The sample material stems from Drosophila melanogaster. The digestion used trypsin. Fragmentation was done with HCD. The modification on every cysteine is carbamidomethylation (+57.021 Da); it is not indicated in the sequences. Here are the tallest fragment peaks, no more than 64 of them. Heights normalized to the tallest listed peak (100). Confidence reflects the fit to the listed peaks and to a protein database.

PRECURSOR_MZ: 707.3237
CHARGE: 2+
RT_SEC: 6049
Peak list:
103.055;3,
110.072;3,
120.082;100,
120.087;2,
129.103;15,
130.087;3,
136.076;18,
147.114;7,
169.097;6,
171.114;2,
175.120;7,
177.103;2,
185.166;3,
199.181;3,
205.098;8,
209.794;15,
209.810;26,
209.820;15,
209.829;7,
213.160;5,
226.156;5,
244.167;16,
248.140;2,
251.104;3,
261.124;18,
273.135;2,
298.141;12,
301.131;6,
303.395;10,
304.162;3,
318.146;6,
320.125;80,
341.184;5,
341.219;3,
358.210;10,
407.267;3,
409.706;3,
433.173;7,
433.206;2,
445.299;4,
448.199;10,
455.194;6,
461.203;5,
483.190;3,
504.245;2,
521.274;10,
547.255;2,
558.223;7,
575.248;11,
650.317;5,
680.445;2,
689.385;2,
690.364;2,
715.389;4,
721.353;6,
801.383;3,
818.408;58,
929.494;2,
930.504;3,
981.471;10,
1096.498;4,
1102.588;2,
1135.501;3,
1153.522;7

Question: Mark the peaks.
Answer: y1+ 147.114, y2+ 244.167, y3+ 358.210, y4+ 521.274, y5+ 650.317, y6+ 721.353, y7+ 818.408, y7++ 409.706, y8+ 981.471, y9+ 1096.498, y10+ 1153.522, b2+ 261.124, b3+ 318.146, b4+ 433.173, y1-H2O+ 129.103, y1-NH3+ 130.087, y2-H2O+ 226.156, y3-NH3+ 341.184, y4-NH3+ 504.245, y7-NH3+ 801.383, y10-H2O+ 1135.501, internal-PA 169.097, internal-FG-CO 177.103, internal-FG 205.098, internal-PAE 298.141, internal-FGD 320.125, internal-YPAE 461.203, internal-FGDY 483.190, internal-PAEYN 575.248, immonium F 120.082, immonium Y 136.076

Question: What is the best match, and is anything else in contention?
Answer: [Acetyl]-AFGDYPAEYNPK
Probability: 0.99

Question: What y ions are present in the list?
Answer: y1, y2, y3, y4, y5, y6, y7, y8, y9 and y10.